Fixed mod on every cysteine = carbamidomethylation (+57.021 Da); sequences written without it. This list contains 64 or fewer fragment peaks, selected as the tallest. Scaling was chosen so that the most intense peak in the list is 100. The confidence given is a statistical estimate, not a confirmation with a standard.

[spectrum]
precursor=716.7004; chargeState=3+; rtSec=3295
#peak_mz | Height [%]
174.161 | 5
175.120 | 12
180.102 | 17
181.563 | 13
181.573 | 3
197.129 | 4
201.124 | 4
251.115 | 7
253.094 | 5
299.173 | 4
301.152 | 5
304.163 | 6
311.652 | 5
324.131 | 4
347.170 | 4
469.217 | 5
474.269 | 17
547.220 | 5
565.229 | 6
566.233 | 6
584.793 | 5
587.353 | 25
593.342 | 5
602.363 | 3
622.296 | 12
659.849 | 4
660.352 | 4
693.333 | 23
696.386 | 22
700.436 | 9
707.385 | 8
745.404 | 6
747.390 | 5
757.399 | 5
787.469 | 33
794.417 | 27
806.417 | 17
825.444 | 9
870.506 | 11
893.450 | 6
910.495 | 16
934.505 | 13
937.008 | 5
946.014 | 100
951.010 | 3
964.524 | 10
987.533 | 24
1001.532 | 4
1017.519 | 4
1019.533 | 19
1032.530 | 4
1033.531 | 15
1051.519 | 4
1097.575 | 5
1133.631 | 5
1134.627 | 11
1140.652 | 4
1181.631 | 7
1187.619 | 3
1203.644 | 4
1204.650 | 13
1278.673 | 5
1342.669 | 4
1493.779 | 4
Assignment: DHAQK[Acetyl]AISGTYM[Oxidation]SLIK[Acetyl]ER
Est. probability: 0.90
Alternatives: -
Formula: C92H150N26O31S | Calculated monoisotopic mass: 2147.0681 Da | Bonds covered: 14 of 17 | Taxon: Saccharomyces cerevisiae | Precursor neutral mass: 2147.079 Da
Fragment assignments: 175.120 (y1) | 253.094 (b2) | 304.163 (y2) | 311.652 (b5++) | 324.131 (b3) | 347.170 (b6++) | 474.269 (y3) | 587.353 (y4) | 622.296 (b5) | 693.333 (b6) | 700.436 (y5) | 787.469 (y6) | 806.417 (b7) | 870.506 (y7-CH4SO) | 893.450 (b8) | 934.505 (y7) | 1051.519 (b10) | 1097.575 (y8) | 1278.673 (y11-CH4SO) | 1342.669 (y11)

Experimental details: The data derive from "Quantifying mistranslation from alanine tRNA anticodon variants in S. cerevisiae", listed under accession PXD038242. Source species: Saccharomyces cerevisiae. Conditions of this sample: material: cells; medium: medium lacking leucine and uracil. Enzyme used for proteolysis: trypsin. The fragmentation method was HCD, and the measurements were made on Orbitrap Eclipse.